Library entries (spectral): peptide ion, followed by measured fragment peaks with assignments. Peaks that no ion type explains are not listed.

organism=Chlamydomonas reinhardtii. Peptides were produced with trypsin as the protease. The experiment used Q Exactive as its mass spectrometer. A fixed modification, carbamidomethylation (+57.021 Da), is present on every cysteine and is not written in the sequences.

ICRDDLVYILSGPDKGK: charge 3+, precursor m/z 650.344
136.076   999 (imm(Y))
544.308   138 (y5)
601.329   257 (y6)
660.281   148 (b5)
688.366   761 (y7)
773.362   324 (b6)
801.448   606 (y8)
872.420   656 (b7)
873.434   350 (b15^2)
914.535   165 (y9)
1035.495   636 (b8)
1148.579   173 (b9)
Posterior probability: 99%